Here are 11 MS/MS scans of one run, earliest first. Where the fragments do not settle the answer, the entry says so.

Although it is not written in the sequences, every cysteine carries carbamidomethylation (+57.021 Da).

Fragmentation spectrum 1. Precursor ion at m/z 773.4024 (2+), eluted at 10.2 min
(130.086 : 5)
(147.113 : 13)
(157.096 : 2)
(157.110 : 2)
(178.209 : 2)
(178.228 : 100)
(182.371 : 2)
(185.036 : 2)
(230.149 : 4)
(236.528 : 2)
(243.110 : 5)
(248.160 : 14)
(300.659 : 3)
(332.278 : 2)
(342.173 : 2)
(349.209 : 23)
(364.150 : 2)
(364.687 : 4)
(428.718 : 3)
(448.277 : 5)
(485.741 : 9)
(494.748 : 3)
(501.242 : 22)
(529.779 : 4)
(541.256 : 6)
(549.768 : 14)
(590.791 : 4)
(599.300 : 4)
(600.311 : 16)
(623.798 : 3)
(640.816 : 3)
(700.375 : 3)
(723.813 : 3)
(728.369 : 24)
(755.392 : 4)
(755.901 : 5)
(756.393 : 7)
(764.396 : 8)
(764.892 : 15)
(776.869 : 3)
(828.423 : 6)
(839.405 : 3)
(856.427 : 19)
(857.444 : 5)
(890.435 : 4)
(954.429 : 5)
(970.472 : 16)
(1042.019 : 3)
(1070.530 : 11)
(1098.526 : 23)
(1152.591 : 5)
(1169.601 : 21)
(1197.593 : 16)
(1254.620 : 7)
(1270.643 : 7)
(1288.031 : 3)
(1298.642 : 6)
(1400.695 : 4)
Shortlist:
- RAASDVQQNQVTTK (confidence 0.99)
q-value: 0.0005 | Precursor neutral mass: 1544.790 Da | Stretches of unproven order: R1-D5
Peak identities: 130.086 (y1-NH3), 147.113 (y1), 230.149 (y2-H2O), 243.110 (QN internal), 248.160 (y2), 349.209 (y3), 364.687 (b7++), 428.718 (b8++), 448.277 (y4), 485.741 (b9++), 501.242 (b5), 541.256 (b10-NH3++), 549.768 (b10++), 590.791 (b11-NH3++), 599.300 (b11++), 600.311 (b6), 640.816 (b12-H2O++), 700.375 (a7), 728.369 (b7), 764.396 (p-H2O++), 764.892 (p-NH3++), 839.405 (b8-NH3), 856.427 (b8), 970.472 (b9), 1070.530 (a10), 1098.526 (b10), 1169.601 (a11), 1197.593 (b11), 1270.643 (a12), 1298.642 (b12)

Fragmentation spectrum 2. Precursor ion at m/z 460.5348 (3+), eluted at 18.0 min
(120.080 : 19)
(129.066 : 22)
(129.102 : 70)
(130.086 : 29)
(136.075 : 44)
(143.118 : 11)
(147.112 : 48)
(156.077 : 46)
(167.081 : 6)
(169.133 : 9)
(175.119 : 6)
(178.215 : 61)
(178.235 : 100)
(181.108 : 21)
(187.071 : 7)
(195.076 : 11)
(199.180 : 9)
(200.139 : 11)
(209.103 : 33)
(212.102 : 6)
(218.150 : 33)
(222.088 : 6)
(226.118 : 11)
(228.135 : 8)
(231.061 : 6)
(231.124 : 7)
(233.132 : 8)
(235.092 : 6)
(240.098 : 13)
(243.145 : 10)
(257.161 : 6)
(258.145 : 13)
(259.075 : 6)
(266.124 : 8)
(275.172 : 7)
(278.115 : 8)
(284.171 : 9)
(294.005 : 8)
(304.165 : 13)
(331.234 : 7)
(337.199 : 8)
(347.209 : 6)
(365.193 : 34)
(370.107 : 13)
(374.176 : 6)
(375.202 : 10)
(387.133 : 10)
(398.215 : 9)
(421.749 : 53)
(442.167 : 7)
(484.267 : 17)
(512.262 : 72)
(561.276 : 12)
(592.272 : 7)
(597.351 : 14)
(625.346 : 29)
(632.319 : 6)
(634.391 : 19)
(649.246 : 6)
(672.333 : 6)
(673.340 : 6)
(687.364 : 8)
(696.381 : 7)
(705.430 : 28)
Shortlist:
- EQM(+15.99)LDDAYNKH (confidence 0.90)
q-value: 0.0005 | Precursor neutral mass: 1378.583 Da | Stretches of unproven order: E1-D5
Peak identities: 136.075 (Y immonium), 156.077 (y1), 240.098 (b2-H2O), 284.171 (y2), 374.176 (y6++), 387.133 (b3-H2O), 398.215 (y3), 561.276 (y4), 632.319 (y5)

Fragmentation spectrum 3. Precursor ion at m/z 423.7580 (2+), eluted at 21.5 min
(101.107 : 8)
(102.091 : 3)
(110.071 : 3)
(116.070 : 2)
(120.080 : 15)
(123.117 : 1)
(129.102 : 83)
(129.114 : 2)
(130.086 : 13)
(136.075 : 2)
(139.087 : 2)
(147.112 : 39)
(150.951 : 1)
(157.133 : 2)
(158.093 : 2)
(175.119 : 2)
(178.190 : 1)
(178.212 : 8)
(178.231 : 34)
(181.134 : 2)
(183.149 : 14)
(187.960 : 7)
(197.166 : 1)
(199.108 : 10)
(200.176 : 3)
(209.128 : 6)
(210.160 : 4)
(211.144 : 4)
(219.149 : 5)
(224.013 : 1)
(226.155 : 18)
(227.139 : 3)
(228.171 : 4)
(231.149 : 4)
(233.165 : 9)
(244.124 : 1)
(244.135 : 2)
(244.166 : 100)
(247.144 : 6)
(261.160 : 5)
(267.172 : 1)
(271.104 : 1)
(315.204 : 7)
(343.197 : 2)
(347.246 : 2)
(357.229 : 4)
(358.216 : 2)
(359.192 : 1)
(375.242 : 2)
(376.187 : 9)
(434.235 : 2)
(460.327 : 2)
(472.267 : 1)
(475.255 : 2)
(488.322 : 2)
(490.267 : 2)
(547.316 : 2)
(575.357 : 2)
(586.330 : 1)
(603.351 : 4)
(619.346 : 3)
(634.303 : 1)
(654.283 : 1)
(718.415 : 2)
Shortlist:
- KVFLDPK (confidence 0.99)
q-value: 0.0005 | From protein: Small ribosomal subunit protein eS7z (RPS7A, Q9C514) | Precursor neutral mass: 845.501 Da | Stretches of unproven order: none
Peak identities: 101.107 (a1), 120.080 (F immonium), 129.102 (y1-H2O), 130.086 (y1-NH3), 147.112 (y1), 200.176 (a2), 210.160 (b2-H2O), 211.144 (b2-NH3), 219.149 (VF-CO internal), 226.155 (y2-H2O), 227.139 (y2-NH3), 228.171 (b2), 233.165 (FL-CO internal), 244.166 (y2), 247.144 (VF internal), 261.160 (FL internal), 347.246 (a3), 357.229 (b3-H2O), 358.216 (b3-NH3), 359.192 (y3), 375.242 (b3), 376.187 (FLD internal), 460.327 (a4), 475.255 (VFLD internal), 488.322 (b4), 575.357 (a5), 586.330 (b5-NH3), 603.351 (b5), 619.346 (y5), 718.415 (y6)

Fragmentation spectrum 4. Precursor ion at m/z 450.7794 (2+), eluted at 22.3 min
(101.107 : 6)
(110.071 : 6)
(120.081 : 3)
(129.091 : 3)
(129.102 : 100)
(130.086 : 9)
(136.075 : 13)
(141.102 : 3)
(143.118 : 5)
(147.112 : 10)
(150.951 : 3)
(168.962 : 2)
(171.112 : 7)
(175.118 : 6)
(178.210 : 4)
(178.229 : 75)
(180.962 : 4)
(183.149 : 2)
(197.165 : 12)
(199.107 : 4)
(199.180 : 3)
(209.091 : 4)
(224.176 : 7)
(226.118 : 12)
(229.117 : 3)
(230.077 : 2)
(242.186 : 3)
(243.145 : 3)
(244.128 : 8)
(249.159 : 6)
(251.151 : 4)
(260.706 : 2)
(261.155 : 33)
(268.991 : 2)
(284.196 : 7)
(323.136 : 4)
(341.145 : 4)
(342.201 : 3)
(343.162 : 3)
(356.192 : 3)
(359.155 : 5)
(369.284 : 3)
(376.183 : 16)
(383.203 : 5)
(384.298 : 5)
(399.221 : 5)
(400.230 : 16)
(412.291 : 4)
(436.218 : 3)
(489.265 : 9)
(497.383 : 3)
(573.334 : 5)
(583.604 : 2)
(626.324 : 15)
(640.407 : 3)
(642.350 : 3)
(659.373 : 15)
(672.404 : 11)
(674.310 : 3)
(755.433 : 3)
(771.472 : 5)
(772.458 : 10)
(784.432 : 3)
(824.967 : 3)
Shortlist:
- KLGIIDNK (confidence 0.99)
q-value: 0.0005 | Precursor neutral mass: 899.544 Da | Stretches of unproven order: G3-I4
Peak identities: 101.107 (a1), 129.102 (y1-H2O), 130.086 (y1-NH3), 147.112 (y1), 224.176 (b2-H2O), 242.186 (b2), 243.145 (y2-H2O), 244.128 (y2-NH3), 261.155 (y2), 284.196 (LGI internal), 342.201 (IID internal), 343.162 (IDN internal), 359.155 (y3-NH3), 376.183 (y3), 384.298 (a4), 399.221 (GIID internal), 412.291 (b4), 489.265 (y4), 640.407 (b6), 642.350 (y6-NH3), 659.373 (y6), 755.433 (y7-NH3), 772.458 (y7)

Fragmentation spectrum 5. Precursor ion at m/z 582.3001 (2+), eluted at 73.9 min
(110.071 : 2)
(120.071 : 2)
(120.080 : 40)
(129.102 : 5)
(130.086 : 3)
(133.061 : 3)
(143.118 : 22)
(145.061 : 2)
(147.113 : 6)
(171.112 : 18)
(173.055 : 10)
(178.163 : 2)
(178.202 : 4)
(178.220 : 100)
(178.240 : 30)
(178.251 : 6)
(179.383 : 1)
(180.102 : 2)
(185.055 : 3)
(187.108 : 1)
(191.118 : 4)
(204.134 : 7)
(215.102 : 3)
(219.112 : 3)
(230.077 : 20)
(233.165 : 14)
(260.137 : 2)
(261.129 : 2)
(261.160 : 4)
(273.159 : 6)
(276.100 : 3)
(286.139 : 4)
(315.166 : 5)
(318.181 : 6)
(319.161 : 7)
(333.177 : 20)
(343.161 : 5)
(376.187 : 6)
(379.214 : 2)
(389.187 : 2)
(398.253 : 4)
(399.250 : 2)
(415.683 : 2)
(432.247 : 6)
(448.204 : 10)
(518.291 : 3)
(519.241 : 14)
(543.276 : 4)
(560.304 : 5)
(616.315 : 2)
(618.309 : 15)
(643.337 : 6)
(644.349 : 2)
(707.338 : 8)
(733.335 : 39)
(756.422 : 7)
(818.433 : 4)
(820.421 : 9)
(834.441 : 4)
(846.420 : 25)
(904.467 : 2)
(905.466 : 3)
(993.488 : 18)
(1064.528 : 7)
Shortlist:
- VAFLDVADGEK (confidence 0.98)
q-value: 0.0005 | Precursor neutral mass: 1162.586 Da | Stretches of unproven order: G9-E10
Peak identities: 120.080 (F immonium), 129.102 (y1-H2O), 130.086 (y1-NH3), 143.118 (a2), 145.061 (DG-CO internal), 147.113 (y1), 171.112 (b2), 173.055 (DG internal), 187.108 (DV-CO internal), 191.118 (AF-CO internal), 215.102 (DV internal), 219.112 (AF internal), 233.165 (FL-CO internal), 261.160 (FL internal), 286.139 (DVA internal), 315.166 (y3-H2O), 318.181 (b3), 333.177 (y3), 343.161 (VADG internal), 376.187 (FLD internal), 448.204 (y4), 519.241 (y5), 618.309 (y6), 733.335 (y7), 846.420 (y8), 993.488 (y9), 1064.528 (y10)

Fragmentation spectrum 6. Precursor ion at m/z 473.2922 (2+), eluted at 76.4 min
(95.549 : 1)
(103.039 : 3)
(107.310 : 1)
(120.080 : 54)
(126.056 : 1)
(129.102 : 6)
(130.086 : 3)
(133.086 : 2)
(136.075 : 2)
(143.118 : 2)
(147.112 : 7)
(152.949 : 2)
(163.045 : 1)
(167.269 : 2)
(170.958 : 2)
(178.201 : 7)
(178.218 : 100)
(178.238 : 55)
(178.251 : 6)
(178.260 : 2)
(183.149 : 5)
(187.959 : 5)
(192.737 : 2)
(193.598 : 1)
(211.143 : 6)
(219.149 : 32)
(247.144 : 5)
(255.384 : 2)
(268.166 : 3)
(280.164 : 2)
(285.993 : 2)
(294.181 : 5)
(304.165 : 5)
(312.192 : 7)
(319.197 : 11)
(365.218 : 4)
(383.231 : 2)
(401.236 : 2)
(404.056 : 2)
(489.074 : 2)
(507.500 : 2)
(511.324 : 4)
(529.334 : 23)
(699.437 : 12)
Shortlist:
- FVGLPLTAK (confidence 0.98)
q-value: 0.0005 | Precursor neutral mass: 944.570 Da | Stretches of unproven order: F1-V2, P5-L6, T7-A8
Peak identities: 120.080 (F immonium), 129.102 (y1-H2O), 130.086 (y1-NH3), 147.112 (y1), 219.149 (a2), 247.144 (b2), 268.166 (GLP internal), 294.181 (PLT-H2O internal), 304.165 (b3), 312.192 (PLT internal), 319.197 (y3), 383.231 (PLTA internal), 511.324 (y5-H2O), 529.334 (y5), 699.437 (y7)

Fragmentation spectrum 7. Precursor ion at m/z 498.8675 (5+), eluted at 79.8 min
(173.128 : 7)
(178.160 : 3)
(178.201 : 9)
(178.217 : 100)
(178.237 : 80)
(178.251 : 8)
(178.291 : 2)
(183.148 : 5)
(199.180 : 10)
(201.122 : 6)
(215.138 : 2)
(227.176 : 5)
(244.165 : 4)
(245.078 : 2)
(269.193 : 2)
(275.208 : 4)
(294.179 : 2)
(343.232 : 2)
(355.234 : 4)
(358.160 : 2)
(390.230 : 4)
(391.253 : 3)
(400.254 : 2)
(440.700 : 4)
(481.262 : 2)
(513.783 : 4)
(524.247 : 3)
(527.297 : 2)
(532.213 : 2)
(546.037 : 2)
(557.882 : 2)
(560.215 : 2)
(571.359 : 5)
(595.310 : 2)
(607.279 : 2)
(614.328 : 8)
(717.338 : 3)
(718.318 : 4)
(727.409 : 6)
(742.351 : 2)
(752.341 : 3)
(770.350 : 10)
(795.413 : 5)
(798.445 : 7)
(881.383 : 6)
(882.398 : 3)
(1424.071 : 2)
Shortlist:
- IIQPIGSHDYPIEDLALSHDKK selected as M+1 (confidence 0.90)
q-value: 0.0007 | Precursor neutral mass: 2489.301 Da (M+1 peak) | Stretches of unproven order: P4-D9, Y10-E13, D14-L15
Peak identities: 199.180 (a2), 227.176 (b2), 275.208 (y2), 355.234 (b3), 390.230 (y3), 481.262 (b9++), 513.783 (y9++), 527.297 (y4), 614.328 (y5), 727.409 (y6), 798.445 (y7)

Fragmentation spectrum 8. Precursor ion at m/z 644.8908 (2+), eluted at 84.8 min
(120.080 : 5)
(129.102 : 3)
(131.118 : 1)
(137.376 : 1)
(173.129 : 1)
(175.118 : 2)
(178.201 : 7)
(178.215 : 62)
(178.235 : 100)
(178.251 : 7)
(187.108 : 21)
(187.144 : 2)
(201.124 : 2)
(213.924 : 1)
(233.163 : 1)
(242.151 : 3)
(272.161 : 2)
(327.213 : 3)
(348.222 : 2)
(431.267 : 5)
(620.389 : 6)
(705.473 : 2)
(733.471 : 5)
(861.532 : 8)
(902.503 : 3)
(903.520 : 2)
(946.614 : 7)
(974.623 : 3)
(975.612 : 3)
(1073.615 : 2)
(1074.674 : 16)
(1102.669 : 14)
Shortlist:
- GLRPPVLQLQPA (confidence 0.99)
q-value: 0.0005 | Precursor neutral mass: 1287.767 Da | Stretches of unproven order: G1-R3, P4-V6, P11-A12
Peak identities: 187.108 (y2), 327.213 (b3), 431.267 (b8++), 620.389 (b6), 705.473 (a7), 733.471 (b7), 861.532 (b8), 946.614 (a9), 974.623 (b9), 1074.674 (a10), 1102.669 (b10)

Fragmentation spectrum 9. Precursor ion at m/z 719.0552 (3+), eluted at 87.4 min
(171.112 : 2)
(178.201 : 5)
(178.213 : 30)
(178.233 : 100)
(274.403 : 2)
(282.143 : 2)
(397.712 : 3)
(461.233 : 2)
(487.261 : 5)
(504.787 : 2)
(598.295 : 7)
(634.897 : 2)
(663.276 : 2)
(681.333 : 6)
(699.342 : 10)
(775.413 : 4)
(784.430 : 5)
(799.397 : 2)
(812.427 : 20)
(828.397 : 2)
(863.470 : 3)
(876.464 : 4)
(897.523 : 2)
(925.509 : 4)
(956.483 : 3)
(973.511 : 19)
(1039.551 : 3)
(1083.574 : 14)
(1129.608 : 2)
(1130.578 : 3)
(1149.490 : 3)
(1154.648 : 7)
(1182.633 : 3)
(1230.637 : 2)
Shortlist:
- (+27.99)-RALNDTIITGVPTTINYHK (confidence 0.80)
Precursor neutral mass: 2154.144 Da
Peak identities: 397.712 (b7-H2O++), 487.261 (y8++), 504.787 (b9-H2O++), 598.295 (b5), 681.333 (b6-H2O), 699.342 (b6), 775.413 (y6), 784.430 (a7), 812.427 (b7), 876.464 (y7), 925.509 (b8), 956.483 (y8-NH3), 973.511 (y8), 1083.574 (b10), 1129.608 (y10), 1154.648 (a11), 1182.633 (b11), 1230.637 (y11)

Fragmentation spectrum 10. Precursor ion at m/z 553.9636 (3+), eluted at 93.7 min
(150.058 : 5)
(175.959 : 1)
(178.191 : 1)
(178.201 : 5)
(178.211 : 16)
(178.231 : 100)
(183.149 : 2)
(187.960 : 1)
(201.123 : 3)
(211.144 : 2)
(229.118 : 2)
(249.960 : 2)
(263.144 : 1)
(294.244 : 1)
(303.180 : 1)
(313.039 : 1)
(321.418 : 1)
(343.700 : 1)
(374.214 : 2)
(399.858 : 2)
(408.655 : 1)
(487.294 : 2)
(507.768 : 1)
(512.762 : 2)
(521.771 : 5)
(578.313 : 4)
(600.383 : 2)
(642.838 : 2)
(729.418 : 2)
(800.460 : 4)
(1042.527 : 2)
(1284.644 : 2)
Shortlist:
- KFVVHNTSELELLM (confidence 0.90)
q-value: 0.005 | From protein: Large ribosomal subunit protein eL32z (RPL32A, P49211) | Precursor neutral mass: 1658.869 Da | Stretches of unproven order: K1-E9
Peak identities: 150.058 (y1), 263.144 (y2), 512.762 (b9-H2O++), 521.771 (b9++), 578.313 (b10++), 642.838 (b11++), 1042.527 (b9), 1284.644 (b11)

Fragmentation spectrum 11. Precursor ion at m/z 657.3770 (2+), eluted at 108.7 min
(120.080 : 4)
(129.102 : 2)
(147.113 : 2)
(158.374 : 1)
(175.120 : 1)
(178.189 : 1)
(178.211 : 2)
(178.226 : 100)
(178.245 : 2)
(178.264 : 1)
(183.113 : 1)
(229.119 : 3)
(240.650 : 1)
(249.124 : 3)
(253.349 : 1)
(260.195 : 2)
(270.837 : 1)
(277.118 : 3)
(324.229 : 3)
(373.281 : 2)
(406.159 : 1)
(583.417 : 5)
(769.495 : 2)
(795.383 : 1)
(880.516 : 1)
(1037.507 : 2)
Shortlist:
- IDTSQWPILLK (confidence 0.90)
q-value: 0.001 | Precursor neutral mass: 1312.739 Da | Stretches of unproven order: I1-D2, T3-Q5, P7-I8
Peak identities: 129.102 (y1-H2O), 147.113 (y1), 229.119 (b2), 260.195 (y2), 373.281 (y3), 583.417 (y5), 769.495 (y6)

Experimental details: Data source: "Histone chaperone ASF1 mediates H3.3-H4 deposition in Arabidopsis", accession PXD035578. Species sampled: Arabidopsis thaliana. Sample details: strain: Col-0; method: IP-MS, 140 min gradient, Orbitrap. Enzyme: trypsin. Ions fragmented via HCD.